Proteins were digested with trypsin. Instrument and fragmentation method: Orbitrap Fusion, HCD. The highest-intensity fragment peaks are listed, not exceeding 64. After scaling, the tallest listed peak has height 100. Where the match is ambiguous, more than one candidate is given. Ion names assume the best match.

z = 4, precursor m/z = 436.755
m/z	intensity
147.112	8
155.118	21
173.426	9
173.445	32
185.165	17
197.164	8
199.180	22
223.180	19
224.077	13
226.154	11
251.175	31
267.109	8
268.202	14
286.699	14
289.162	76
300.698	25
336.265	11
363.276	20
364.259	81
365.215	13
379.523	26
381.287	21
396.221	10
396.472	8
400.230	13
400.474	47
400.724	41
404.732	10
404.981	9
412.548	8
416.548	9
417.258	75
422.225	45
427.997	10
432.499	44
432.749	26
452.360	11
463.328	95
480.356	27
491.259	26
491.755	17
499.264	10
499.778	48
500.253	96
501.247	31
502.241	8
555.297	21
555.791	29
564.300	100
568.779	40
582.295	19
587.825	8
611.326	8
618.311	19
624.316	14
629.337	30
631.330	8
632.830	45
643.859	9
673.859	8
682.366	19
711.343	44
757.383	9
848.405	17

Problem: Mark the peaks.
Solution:
m/z 147.112: y1 +K
m/z 417.258: y3 +NR
m/z 629.337: y5 +PD
m/z 499.778: y8^2+ +NVR
m/z 564.300: y9^2+ +E
m/z 632.830: y10^2+ +H
m/z 422.225: y10^3+
m/z 682.366: y11^2+ +V
m/z 155.118: b1 +[+26.0157]-K
m/z 268.202: b2 +L
m/z 381.287: b3 +I
m/z 480.356: b4 +V
m/z 400.230: y3-NH3
m/z 611.326: y5-H2O
m/z 491.259: y8-NH3^2+
m/z 555.297: y9-H2O^2+
m/z 555.791: y9-NH3^2+
m/z 624.316: y10-NH3^2+
m/z 251.175: b2-NH3
m/z 363.276: b3-H2O
m/z 364.259: b3-NH3
m/z 463.328: b4-NH3
m/z 300.698: b5-NH3^2+
m/z 365.215: b6-NH3^2+
m/z 452.360: a4
m/z 432.499: prec-NH3^4+
m/z 267.109: internal HE
m/z 499.264: internal ENVR
m/z 432.749: prec-NH3^4+ 13C

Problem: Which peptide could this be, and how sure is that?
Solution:
1) [+26.0157]-KLIVHENVRPDNRK: 85%

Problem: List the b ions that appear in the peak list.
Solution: b1, b2, b3 and b4.